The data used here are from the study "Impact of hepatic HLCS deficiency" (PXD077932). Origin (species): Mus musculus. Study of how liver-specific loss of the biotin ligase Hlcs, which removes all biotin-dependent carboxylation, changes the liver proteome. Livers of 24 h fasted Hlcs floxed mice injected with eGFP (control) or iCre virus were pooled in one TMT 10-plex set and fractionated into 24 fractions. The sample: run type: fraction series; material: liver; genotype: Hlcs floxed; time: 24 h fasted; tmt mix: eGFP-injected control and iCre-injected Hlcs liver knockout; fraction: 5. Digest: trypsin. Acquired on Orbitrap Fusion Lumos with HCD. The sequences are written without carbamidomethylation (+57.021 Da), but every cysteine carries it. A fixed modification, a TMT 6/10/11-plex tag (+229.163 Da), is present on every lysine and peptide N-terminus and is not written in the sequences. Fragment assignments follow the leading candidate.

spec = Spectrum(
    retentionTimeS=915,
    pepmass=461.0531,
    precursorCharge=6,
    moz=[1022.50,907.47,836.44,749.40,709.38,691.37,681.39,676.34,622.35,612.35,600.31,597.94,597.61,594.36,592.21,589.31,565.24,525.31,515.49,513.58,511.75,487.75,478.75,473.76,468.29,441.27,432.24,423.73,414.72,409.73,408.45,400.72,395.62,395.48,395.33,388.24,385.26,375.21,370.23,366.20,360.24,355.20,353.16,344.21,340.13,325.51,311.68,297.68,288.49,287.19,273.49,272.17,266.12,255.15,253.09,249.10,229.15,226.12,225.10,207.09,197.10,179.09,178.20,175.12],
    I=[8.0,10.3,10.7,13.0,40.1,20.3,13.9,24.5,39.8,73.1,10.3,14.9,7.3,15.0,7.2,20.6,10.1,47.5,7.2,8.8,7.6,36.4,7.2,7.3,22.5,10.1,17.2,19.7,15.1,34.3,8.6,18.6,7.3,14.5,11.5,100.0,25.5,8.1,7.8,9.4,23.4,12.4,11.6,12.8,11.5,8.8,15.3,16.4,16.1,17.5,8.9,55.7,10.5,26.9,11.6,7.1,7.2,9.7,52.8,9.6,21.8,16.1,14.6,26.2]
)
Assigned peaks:
175.12,y1
197.10,int(HS-CO)
207.09,int(HS-H2O)
225.10,int(HS)
226.12,int(QP)
253.09,int(DH)
255.15,y2-NH3
266.12,int(HQ)
272.17,y2
287.19,b1
311.68,b4++
325.51,b7+++
340.13,int(HSD)
353.16,int(SHQ)
355.20,b5++
360.24,a2
370.23,b2-H2O
385.26,y3
388.24,b2
414.72,b6-H2O++
423.73,b6++
468.29,y4-CH4SO
478.75,b7-H2O++
487.75,b7++
513.58,b12+++
525.31,y5-CH4SO
565.24,int(PQHSD)
589.31,y5
594.36,a4
597.61,b14+++
597.94,b14+++ iso1
600.31,b9++
612.35,y6-CH4SO
622.35,b4
676.34,y6
681.39,a5
691.37,b5-H2O
709.38,b5
749.40,y7-CH4SO
836.44,y8-CH4SO
907.47,y9-CH4SO
1022.50,y10-CH4SO
First choice: GTPHSHQPQHSDHDASHSGM[+15.9949]LPR, very high, 99%
Modified residues: oxidation on M20; Chemical formula: C111[13C]4H174N39[15N]O38S; Calculated monoisotopic mass: 2760.2738 Da; Precursor mass error: +0.4 ppm; Explained intensity: 78%; From protein: Glutaminase liver isoform, mitochondrial (Gls2, Q571F8); Protein positions: 49-71; Organism: Mus musculus; Stretches of unproven order: P3-H4, P8-Q9, H10-D12, H13-D14, A15-H17, G19-M20